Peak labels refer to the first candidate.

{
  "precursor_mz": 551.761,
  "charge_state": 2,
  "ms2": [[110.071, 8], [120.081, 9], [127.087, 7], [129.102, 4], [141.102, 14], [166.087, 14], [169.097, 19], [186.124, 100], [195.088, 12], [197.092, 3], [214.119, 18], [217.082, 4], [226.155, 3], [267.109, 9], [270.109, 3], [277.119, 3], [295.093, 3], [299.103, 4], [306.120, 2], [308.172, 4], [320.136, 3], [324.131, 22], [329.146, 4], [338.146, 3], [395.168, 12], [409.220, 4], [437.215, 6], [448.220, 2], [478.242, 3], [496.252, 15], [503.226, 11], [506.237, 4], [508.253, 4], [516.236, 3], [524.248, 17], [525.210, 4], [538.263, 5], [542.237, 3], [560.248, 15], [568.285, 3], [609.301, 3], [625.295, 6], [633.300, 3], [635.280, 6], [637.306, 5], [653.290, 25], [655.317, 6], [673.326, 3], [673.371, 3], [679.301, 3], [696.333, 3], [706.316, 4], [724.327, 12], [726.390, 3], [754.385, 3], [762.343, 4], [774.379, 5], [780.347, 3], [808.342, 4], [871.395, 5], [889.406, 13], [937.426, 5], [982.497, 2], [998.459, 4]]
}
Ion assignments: {"166.087": "y1+", "503.226": "y4+", "560.248": "y5+", "673.326": "y6+", "774.379": "y7+", "889.406": "y8+", "214.119": "b2+", "329.146": "b3+", "542.237": "y5-H2O+", "655.317": "y6-H2O+", "871.395": "y8-H2O+", "197.092": "b2-NH3+", "186.124": "a2+", "195.088": "GH internal", "217.082": "DT internal", "267.109": "HE internal", "306.120": "GHE-H2O internal", "308.172": "IGH internal", "320.136": "HEA-H2O internal", "324.131": "GHE internal", "338.146": "HEA internal", "395.168": "GHEA internal", "409.220": "TIGH internal", "437.215": "IGHE internal", "110.071": "Imm-H", "120.081": "Imm-F"}
Peptide: NVDTIGHEAF
Chance of being right: 99%
PTMs: none | Molecular formula: C48H71N13O17 | Intensity explained: 58% | Backbone bonds with an ion: 6 of 9 | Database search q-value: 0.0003 | Neutral mass: 1101.507 Da

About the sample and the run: Sample from Caenorhabditis elegans. Conditions of this sample: strain: syp-4::ha(ie29); gfp::cosa-1(meIs8); genotype: HA-tagged SYP-4, GFP-tagged COSA-1; material: meiotic nuclei from germline; time: young adult (48 hours after L1); medium: peptone-enriched nematode growth medium with E. coli OP50; treatment: bait: anti-HA antibody (SYP-4::HA); extract: anti-HA immunoprecipitation, in-gel digestion. Digestion protease: chymotrypsin.